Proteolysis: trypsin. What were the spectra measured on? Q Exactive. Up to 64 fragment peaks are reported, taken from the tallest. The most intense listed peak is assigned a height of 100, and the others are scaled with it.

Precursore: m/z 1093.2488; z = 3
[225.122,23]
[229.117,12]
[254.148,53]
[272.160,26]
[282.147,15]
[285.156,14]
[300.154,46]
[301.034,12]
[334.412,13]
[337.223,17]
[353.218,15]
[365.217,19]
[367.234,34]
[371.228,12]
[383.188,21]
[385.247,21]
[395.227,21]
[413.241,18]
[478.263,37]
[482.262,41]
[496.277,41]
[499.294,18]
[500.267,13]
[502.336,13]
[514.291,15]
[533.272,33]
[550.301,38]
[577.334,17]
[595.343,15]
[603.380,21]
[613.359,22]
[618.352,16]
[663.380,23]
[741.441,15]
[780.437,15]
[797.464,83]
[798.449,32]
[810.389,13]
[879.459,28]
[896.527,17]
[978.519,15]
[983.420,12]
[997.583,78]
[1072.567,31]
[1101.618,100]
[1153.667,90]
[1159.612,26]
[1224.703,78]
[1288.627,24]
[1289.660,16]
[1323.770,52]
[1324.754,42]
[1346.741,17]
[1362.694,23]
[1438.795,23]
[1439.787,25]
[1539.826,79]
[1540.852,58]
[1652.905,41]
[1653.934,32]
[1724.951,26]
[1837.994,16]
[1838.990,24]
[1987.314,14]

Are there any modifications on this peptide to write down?
Modifications to report: none.

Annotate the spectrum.
y4 at 502.336, y5 at 603.380, y7 at 797.464, y8 at 896.527, y9 at 997.583, y9^2 at 499.294, y11 at 1153.667, y11^2 at 577.334, y12 at 1224.703, y13 at 1323.770, y14 at 1438.795, y15 at 1539.826, y16 at 1652.905, y18 at 1837.994, y22^2 at 1101.618, b3 at 300.154, b4 at 413.241, b5 at 514.291, b6 at 613.359, b8 at 798.449, b2-H2O at 225.122, b3-H2O at 282.147, b4-H2O at 395.227, b5-H2O at 496.277, b6-H2O at 595.343, b8-H2O at 780.437, a3 at 272.160, int. VGQ at 285.156, int. PGPL at 365.217, int. GITV at 371.228, int. PGPLNA at 550.301, y14 13C at 1439.787, y18 13C at 1838.990

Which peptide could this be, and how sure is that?
1) ELGITVGQYDPGPLNAITDVAGVTVGHTTLIR: secure

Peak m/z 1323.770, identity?
The signal at m/z 1323.770 corresponds to y13, namely the last 13 residues (VAGVTVGHTTLIR), charge 1+.